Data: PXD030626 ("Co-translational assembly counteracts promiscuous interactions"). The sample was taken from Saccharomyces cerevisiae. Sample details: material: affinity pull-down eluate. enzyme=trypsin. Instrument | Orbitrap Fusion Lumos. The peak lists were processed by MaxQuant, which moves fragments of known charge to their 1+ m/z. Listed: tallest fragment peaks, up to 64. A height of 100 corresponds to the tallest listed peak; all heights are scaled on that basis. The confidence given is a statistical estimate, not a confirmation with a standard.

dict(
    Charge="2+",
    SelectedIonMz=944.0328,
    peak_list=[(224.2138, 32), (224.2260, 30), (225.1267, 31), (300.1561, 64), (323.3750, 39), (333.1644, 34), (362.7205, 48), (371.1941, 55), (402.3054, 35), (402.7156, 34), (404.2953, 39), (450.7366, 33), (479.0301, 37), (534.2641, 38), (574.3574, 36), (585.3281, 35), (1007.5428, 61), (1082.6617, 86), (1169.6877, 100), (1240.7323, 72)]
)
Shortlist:
- DALAYLASPAVVAASAVLGK | 90%
Modifications: none
Elemental formula: C86H143N21O26
Calculated monoisotopic mass: 1886.0513 Da
Precursor error: -0.1 ppm
Share of listed intensity explained: 48%
Protein match: Homoaconitase, mitochondrial (LYS4, P49367)
Protein positions: 440-459
Species: Saccharomyces cerevisiae
Neutral mass: 1886.051 Da
Stretches of unproven order: D1-L3, P9-A14, S15-K20
Peak annotations: [(574.3574, "y6"), (1082.6617, "y12"), (1169.6877, "y13"), (1240.7323, "y14"), (300.1561, "b3"), (371.1941, "b4"), (534.2641, "b5")]